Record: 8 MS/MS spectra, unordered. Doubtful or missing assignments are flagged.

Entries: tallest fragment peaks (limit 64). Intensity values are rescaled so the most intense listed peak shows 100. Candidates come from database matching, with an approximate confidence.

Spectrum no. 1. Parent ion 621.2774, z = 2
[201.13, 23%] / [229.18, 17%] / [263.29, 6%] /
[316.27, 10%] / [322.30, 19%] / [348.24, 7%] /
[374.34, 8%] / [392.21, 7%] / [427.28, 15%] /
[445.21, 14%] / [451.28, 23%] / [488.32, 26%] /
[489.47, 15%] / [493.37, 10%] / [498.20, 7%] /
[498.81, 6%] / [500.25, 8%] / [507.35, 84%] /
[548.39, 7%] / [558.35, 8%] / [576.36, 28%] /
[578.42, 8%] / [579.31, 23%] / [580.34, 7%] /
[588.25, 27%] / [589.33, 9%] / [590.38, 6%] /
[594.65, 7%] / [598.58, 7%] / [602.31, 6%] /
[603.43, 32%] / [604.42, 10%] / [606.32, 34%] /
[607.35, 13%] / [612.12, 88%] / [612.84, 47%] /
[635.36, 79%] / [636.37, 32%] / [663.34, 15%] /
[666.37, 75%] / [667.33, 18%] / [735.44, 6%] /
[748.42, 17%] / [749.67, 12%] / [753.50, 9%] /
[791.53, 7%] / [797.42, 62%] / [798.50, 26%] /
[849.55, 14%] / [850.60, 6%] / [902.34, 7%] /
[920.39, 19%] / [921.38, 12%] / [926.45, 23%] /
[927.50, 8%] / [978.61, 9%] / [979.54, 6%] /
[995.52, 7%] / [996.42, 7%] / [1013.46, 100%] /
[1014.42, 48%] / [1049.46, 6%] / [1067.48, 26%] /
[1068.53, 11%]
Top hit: no confident match
Neutral mass: 1240.540 Da

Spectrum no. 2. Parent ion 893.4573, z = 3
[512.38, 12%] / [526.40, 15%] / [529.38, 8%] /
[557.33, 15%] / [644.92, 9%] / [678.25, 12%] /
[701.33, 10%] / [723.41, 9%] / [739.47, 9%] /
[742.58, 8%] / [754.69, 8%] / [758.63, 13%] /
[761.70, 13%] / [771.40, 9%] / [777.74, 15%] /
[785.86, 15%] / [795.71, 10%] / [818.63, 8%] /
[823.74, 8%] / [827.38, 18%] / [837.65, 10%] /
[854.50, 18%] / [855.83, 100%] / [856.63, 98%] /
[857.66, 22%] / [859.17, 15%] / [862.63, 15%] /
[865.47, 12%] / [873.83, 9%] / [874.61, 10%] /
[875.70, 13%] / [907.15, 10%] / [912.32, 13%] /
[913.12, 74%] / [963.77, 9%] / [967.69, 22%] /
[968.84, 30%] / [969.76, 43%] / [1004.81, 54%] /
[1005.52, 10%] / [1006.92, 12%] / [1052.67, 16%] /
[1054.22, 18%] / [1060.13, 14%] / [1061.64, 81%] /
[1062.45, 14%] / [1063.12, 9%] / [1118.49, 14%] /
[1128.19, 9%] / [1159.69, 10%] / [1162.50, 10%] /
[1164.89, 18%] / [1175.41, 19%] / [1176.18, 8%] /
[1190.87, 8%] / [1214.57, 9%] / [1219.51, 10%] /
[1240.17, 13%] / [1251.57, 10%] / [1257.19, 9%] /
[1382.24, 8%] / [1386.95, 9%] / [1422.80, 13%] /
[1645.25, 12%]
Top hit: unknown
Neutral mass: 2677.350 Da

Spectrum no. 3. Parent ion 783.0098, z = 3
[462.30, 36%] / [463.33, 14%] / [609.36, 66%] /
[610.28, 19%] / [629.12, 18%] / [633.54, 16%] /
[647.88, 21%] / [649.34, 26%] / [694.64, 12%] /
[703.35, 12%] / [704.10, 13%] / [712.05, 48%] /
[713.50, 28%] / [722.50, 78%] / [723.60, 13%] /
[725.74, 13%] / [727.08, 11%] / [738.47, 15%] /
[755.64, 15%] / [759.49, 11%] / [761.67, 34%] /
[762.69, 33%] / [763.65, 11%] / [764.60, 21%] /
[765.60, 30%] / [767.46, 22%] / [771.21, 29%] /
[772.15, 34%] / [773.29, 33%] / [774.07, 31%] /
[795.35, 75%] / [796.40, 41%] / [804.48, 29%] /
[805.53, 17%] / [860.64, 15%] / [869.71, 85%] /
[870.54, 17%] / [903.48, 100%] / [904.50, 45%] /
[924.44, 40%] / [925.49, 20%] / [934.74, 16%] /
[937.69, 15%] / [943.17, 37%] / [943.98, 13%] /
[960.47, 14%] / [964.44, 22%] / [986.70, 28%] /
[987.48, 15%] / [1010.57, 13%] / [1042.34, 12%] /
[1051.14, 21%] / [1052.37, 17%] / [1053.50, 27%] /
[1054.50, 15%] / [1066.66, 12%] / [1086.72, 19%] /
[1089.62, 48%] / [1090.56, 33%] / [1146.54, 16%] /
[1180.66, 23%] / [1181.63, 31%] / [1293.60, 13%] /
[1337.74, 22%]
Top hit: unassigned
Neutral mass: 2346.008 Da

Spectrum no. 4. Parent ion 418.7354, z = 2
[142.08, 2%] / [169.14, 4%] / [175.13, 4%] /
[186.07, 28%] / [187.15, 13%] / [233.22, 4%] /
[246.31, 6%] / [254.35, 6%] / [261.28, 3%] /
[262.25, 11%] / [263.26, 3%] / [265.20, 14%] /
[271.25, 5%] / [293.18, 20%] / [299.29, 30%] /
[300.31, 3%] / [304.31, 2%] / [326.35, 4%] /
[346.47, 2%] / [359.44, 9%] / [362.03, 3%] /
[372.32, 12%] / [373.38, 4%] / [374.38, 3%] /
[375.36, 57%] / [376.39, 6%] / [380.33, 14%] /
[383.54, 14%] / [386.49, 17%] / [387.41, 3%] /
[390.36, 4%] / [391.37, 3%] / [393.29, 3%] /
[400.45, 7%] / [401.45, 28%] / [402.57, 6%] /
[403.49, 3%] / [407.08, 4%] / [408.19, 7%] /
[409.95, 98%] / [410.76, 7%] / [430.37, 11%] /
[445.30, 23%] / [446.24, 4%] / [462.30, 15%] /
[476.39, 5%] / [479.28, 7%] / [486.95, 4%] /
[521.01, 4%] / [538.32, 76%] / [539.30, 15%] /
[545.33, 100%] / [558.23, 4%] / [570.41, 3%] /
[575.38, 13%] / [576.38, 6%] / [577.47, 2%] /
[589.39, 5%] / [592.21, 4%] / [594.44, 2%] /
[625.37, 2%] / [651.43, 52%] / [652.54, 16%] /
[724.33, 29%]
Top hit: ANLYLSR
Match probability: 95%
Calculated monoisotopic mass: 835.4552 Da; Neutral mass: 835.456 Da
Identified fragments:
[142.08, 2%] "unknown" / [169.14, 4%] "b2-NH3" / [175.13, 4%] "y1" /
[186.07, 28%] "b2" / [187.15, 13%] "unknown" / [233.22, 4%] "unknown" /
[246.31, 6%] "unknown" / [254.35, 6%] "unknown" / [261.28, 3%] "unknown" /
[262.25, 11%] "y2" / [263.26, 3%] "unknown" / [265.20, 14%] "unknown" /
[271.25, 5%] "a3" / [293.18, 20%] "unknown" / [299.29, 30%] "b3" /
[300.31, 3%] "unknown" / [304.31, 2%] "unknown" / [326.35, 4%] "unknown" /
[346.47, 2%] "unknown" / [359.44, 9%] "unknown" / [362.03, 3%] "unknown" /
[372.32, 12%] "unknown" / [373.38, 4%] "unknown" / [374.38, 3%] "unknown" /
[375.36, 57%] "y3" / [376.39, 6%] "y3 M+1" / [380.33, 14%] "unknown" /
[383.54, 14%] "y6^2" / [386.49, 17%] "unknown" / [387.41, 3%] "unknown" /
[390.36, 4%] "unknown" / [391.37, 3%] "unknown" / [393.29, 3%] "unknown" /
[400.45, 7%] "unknown" / [401.45, 28%] "unknown" / [402.57, 6%] "unknown" /
[403.49, 3%] "unknown" / [407.08, 4%] "unknown" / [408.19, 7%] "unknown" /
[409.95, 98%] "parent-H2O^2" / [410.76, 7%] "unknown" / [430.37, 11%] "unknown" /
[445.30, 23%] "b4-NH3" / [446.24, 4%] "b4-NH3 M+1" / [462.30, 15%] "b4" /
[476.39, 5%] "unknown" / [479.28, 7%] "unknown" / [486.95, 4%] "unknown" /
[521.01, 4%] "unknown" / [538.32, 76%] "y4" / [539.30, 15%] "y4 M+1" /
[545.33, 100%] "unknown" / [558.23, 4%] "unknown" / [570.41, 3%] "unknown" /
[575.38, 13%] "b5" / [576.38, 6%] "b5 M+1" / [577.47, 2%] "unknown" /
[589.39, 5%] "unknown" / [592.21, 4%] "unknown" / [594.44, 2%] "unknown" /
[625.37, 2%] "unknown" / [651.43, 52%] "y5" / [652.54, 16%] "y5 M+1" /
[724.33, 29%] "unknown"

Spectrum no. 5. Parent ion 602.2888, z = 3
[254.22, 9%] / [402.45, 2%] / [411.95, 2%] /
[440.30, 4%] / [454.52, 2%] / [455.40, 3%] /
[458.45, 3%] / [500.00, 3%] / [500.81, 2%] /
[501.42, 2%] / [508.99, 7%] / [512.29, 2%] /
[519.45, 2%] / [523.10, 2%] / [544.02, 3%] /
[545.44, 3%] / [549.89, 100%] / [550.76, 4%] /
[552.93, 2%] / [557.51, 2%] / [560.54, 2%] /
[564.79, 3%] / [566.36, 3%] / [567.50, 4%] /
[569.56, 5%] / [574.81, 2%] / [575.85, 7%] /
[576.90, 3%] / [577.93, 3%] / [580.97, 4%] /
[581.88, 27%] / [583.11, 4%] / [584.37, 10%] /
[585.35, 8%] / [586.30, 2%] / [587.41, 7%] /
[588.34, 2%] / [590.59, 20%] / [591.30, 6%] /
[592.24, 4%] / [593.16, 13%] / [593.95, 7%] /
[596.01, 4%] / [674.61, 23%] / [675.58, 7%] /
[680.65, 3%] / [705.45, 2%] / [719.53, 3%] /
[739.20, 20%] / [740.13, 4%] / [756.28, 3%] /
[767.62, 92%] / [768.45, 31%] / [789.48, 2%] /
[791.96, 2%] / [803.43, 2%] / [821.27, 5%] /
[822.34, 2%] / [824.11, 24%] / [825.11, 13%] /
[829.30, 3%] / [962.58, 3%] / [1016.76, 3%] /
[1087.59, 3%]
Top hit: unidentified
Neutral mass: 1803.845 Da

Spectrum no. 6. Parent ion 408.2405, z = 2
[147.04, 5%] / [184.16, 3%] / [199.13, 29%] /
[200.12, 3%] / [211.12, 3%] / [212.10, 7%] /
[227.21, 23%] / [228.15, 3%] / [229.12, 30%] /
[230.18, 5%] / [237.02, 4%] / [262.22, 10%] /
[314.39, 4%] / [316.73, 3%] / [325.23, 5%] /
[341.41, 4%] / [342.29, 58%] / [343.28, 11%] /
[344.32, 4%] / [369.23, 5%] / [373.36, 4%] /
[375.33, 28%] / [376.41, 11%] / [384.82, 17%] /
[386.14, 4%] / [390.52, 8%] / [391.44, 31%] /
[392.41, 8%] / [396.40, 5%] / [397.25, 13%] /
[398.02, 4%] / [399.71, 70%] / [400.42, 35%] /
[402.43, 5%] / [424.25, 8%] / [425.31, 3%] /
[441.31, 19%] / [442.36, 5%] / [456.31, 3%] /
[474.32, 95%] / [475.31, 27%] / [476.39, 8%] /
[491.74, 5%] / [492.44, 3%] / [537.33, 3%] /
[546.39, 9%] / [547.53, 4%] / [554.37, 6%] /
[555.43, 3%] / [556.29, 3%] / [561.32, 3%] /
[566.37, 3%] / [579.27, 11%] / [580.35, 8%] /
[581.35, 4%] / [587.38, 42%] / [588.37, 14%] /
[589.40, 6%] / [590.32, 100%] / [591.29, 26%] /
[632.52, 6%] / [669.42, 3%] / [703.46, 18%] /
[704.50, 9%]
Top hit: none found
Neutral mass: 814.466 Da

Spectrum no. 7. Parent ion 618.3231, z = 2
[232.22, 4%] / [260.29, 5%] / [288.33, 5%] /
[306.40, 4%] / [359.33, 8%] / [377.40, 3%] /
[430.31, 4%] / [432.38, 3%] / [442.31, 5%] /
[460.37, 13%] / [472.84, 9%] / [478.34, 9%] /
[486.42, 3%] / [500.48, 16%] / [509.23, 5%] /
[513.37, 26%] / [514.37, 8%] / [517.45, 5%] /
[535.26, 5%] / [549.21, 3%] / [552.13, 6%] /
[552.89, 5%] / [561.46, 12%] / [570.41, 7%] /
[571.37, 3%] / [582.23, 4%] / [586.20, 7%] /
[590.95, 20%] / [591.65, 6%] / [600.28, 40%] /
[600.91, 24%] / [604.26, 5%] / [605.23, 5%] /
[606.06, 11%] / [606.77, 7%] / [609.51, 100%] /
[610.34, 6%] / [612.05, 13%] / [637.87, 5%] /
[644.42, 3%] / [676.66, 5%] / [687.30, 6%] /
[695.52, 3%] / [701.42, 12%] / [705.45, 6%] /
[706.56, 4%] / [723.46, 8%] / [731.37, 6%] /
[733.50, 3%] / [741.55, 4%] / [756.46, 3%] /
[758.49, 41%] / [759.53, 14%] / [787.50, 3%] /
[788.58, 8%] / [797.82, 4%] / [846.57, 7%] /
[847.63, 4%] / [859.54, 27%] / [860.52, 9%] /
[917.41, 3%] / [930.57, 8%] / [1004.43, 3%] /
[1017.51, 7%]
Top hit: no peptide assigned
Neutral mass: 1234.632 Da

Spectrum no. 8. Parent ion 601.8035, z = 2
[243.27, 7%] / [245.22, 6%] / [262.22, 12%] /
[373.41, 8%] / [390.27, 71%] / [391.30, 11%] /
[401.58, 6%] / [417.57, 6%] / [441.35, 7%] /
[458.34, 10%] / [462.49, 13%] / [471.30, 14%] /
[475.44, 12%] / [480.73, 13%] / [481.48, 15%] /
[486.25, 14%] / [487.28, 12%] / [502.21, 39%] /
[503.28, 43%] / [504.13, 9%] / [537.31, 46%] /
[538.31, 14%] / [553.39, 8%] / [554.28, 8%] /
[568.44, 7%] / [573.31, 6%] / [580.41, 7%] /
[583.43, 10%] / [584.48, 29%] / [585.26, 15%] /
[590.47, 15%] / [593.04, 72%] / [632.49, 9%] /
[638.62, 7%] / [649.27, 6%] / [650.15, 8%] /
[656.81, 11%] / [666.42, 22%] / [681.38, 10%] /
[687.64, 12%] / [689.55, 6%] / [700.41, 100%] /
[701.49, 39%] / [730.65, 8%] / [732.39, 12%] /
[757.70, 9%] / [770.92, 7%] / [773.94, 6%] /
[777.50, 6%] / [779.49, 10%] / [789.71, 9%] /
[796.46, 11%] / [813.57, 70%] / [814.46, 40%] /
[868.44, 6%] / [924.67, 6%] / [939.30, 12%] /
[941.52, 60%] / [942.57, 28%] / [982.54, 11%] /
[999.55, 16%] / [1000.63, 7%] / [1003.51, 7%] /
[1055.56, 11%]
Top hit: no confident match
Neutral mass: 1201.592 Da

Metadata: The study's record names Bathymodiolus thermophilus and Bathymodiolus azoricus. Recorded for this sample: material: gill tissue. The digestion used trypsin. Fragment m/z values are accurate only to about 0.5.